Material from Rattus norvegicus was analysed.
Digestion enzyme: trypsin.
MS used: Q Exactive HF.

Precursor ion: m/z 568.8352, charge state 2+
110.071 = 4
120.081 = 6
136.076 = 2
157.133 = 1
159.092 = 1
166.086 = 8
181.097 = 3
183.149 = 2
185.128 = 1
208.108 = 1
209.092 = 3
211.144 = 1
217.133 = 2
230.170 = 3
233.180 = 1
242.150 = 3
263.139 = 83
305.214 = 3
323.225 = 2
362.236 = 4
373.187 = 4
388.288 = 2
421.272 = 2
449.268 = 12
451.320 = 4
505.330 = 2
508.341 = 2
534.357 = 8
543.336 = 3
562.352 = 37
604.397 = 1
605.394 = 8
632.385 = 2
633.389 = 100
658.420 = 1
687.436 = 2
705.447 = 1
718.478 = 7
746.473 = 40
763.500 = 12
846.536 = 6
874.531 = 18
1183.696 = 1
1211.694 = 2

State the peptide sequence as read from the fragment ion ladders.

A neutral mass of 1135.656 Da follows from the precursor at m/z 568.8352 with charge 2+.

b series, read from the N-terminus, beginning at a proton (1.007):
b1 362.236: +361.229 = G with the terminal +304.21
b2 449.268: +87.032 = S
b3 562.352: +113.084 = L/I
b4 633.389: +71.037 = A
b5 746.473: +113.084 = L/I
b6 874.531: +128.058 = Q
How far from the last b ion to MH+ minus water? 244.12 = possibly F + P, or L/I + M (order not shown)

Partial sequence: [TMTpro]-GSLALQ<244.12>. Leu and Ile weigh the same, so both are written L.

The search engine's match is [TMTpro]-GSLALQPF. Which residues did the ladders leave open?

PF weighs 244.121, for the gap of 244.12.
Calculated mass 1135.656 Da; observed 1135.656 Da.

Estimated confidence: 99%
Peaks accounted for:
- 120.081: imm(F)
- 157.133: internal LA-CO
- 166.086: y1
- 185.128: internal LA
- 242.150: internal LQ
- 263.139: y2
- 305.214: cleaved tag
- 362.236: b1
- 373.187: y3-H2O
- 421.272: a2
- 449.268: b2
- 534.357: a3
- 562.352: b3
- 605.394: a4
- 633.389: b4
- 718.478: a5
- 746.473: b5
- 846.536: a6
- 874.531: b6